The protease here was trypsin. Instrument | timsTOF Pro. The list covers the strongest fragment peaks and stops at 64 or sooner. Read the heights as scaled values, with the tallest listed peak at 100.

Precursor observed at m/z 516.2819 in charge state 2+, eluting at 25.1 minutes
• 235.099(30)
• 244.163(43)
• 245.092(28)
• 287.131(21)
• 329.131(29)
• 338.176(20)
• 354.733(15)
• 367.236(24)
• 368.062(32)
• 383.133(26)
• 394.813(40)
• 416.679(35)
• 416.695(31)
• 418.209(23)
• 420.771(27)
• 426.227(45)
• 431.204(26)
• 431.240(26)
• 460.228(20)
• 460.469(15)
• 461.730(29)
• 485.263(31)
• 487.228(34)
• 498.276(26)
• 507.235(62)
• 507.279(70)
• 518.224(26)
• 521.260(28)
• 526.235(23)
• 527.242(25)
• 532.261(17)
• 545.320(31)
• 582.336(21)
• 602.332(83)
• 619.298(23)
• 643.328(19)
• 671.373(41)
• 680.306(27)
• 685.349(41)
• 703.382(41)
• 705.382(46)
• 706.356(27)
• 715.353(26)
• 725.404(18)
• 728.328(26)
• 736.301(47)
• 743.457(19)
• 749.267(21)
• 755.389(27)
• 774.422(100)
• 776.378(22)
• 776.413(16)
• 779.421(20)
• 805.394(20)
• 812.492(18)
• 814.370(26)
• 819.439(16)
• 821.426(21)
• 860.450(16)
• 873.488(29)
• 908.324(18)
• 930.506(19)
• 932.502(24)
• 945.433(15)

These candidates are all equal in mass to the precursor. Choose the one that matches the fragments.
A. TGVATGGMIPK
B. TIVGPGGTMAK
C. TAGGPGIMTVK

Option: A; peptide: TGVATGGMIPK. Looking at matched b and y ions, we get 7 for A, 2 for B and 2 for C.

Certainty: 0.99
Peak identities:
* 244.163 = y2
* 507.279 = prec-H2O^2
* 545.320 = y5
* 602.332 = y6
* 703.382 = y7
* 774.422 = y8
* 873.488 = y9
* 930.506 = y10